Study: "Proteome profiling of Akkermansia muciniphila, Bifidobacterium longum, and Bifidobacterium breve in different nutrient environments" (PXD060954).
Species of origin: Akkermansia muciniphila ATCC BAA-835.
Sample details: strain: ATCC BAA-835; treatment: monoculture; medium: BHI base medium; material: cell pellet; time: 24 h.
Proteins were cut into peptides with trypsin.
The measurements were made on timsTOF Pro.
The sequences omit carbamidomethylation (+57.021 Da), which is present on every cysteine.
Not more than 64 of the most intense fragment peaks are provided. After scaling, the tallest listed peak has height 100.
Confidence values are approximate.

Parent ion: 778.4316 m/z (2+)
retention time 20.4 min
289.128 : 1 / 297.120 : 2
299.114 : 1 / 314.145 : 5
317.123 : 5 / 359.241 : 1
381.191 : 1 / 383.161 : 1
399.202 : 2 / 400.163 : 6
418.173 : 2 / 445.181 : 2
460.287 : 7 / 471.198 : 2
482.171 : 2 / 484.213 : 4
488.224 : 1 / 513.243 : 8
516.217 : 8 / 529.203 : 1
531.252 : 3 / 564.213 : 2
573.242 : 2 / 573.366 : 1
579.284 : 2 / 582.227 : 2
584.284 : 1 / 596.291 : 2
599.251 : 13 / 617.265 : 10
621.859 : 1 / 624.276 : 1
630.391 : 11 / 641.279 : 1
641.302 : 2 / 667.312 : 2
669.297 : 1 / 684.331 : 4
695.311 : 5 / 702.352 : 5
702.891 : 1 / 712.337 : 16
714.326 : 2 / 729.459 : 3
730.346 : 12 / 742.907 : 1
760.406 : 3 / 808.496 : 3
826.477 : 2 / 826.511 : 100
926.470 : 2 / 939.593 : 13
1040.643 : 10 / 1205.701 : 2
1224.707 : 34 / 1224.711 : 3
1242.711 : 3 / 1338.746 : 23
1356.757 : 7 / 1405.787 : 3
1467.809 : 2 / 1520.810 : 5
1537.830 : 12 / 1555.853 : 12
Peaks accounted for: 359.241 y3 +IAR, 460.287 y4 +T, 573.366 y5 +I, 630.391 y6 +G, 729.459 y7 +V, 826.511 y8 +P, 939.593 y9 +I, 1040.643 y10 +T, 1242.711 y11 +W[Oxidation], 621.859 y11(2+), 1356.757 y12 +N, 742.907 y13(2+) +Q, 314.145 b3 +AQN, 516.217 b4 +W[Oxidation], 617.265 b5 +T, 730.346 b6 +I, 926.470 b8 +PV, 808.496 y8-H2O, 1224.711 y11-H2O, 1338.746 y12-H2O, 297.120 b3-NH3, 599.251 b5-H2O, 712.337 b6-H2O, 488.224 a4, 702.352 a6, 1555.853 precursor, 289.128 internal NW[Oxidation]-CO, 317.123 internal NW[Oxidation], 418.173 internal NW[Oxidation]T, 445.181 internal QNW[Oxidation], 531.252 internal NW[Oxidation]TI
Sequences that fit:
- AQNW[Oxidation]TIPVGITIAR | 90%
Modified residues: oxidation on W4; Monoisotopic mass: 1554.8518 Da; Precursor mass error: -2.0 ppm; Share of listed intensity explained: 70%; Cleavages seen: 11 of 13; Order taken from the database: I12-R14